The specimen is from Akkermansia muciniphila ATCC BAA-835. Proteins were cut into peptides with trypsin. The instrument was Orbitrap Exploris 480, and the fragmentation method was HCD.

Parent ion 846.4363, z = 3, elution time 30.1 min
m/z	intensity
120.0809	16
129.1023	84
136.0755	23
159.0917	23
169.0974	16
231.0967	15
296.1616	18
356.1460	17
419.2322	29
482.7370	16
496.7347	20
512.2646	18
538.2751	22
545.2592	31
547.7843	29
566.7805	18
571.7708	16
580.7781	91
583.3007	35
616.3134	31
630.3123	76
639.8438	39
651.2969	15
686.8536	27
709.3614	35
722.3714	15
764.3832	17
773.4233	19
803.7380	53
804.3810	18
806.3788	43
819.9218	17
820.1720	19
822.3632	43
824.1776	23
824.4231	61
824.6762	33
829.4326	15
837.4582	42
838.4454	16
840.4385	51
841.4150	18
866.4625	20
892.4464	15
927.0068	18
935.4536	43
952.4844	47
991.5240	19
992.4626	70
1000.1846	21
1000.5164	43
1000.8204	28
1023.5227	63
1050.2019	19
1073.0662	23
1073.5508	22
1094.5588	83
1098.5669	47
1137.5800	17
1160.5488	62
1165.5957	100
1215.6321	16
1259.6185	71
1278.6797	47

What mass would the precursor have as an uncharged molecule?
2536.287 Da, where the mass equals 3 times (m/z − 1.00728).

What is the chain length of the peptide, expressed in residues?
Residue count: 22.

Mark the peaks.
709.3614: y5+; 837.4582: y6+; 419.2322: y6++; 952.4844: y7+; 1023.5227: y8+; 512.2646: y8++; 1094.5588: y9+; 547.7843: y9++; 1165.5957: y10+; 583.3007: y10++; 1278.6797: y11+; 639.8438: y11++; 773.4233: y14++; 866.4625: y15++; 806.3788: b7+; 992.4626: b8+; 496.7347: b8++; 545.2592: b9++; 1160.5488: b10+; 580.7781: b10++; 1259.6185: b11+; 630.3123: b11++; 686.8536: b12++; 722.3714: b13++; 129.1023: y1-H2O+; 935.4536: y7-NH3+; 571.7708: b10-H2O++; 840.4385: p-H2O+++; 169.0974: internal PA; 120.0809: imm F; 136.0755: imm Y; 159.0917: imm W

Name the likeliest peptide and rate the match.
FTSARQDWPAVIAAADKYRENK
Match confidence: 0.99
Alternatives: none

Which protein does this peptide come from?
Tetratricopeptide TPR_2 repeat protein (Amuc_0544, B2UP12), residues 916 to 937.